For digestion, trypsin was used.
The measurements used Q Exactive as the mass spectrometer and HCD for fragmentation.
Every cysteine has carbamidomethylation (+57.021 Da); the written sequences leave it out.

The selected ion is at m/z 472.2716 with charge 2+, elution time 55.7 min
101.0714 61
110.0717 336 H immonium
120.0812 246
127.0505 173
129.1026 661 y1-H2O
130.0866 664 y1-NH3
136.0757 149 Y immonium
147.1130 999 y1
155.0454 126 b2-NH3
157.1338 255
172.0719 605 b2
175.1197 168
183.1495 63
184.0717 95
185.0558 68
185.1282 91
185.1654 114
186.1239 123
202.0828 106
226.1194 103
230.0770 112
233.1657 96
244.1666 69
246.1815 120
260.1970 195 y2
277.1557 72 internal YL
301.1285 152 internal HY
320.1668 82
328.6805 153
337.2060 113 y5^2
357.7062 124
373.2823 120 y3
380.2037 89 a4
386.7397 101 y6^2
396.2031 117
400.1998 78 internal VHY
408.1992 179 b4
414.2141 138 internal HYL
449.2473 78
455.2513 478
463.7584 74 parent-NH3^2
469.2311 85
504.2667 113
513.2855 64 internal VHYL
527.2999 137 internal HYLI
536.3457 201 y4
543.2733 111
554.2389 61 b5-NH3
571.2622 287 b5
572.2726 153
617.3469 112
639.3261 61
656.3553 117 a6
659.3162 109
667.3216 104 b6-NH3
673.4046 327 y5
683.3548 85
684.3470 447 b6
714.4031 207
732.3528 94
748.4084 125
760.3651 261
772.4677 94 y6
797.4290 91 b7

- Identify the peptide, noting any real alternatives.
  GNVHYLIK
Est. probability: 0.99